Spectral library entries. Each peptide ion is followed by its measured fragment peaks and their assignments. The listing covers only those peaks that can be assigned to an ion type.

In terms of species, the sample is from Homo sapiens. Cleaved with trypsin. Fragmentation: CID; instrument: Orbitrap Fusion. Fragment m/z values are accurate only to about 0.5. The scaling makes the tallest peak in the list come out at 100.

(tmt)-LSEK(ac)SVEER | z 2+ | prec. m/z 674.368
1044.64;100 b7+
1005.62;65 y8+
304.25;62 y2+
665.39;54 precursor-H2O++
789.36;35 y6+
559.25;35 b3+
1173.81;34 b8+
915.60;28 b6+
729.30;28 b4+
816.42;23 b5+
619.31;16 y5+
343.28;15 b1+
897.52;13 b6-H2O+
315.25;11 a1+
430.19;9 b2+
918.45;8 y7+
1045.82;7 b7+ iso1
798.41;7 b5-H2O+
1016.61;6 a7+
887.53;6 a6+
541.20;4 b3-H2O+
287.23;4 y2-NH3+
Probability: 99%

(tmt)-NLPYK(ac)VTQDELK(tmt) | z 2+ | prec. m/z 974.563
966.39;100 precursor-NH3++
1491.97;93 y10+
457.27;80 b2+
618.31;74 y3+
887.50;66 b5+
1061.85;58 y7+
344.21;48 b1+
962.35;42 y6+
1330.82;40 b9+
861.61;40 y5+
376.43;37 y1+
429.28;36 a2+
489.36;35 y2+
619.28;34 y3+ iso1
963.21;31 y6+ iso1
733.38;28 y4+
458.23;24 b2+ iso1
1062.82;24 y7+ iso1
717.21;23 b4+
986.74;21 b6+
Probability: 99%

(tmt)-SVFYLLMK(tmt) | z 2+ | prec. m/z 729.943
376.27;100 y1+
620.37;72 y3+
507.27;57 y2+
952.51;46 b6+
721.06;44 precursor-H2O++
839.35;38 b5+
896.53;36 y5+
416.29;32 b2+
603.28;30 y3-NH3+
1043.70;29 y6+
621.33;24 y3+ iso1
Probability: 95%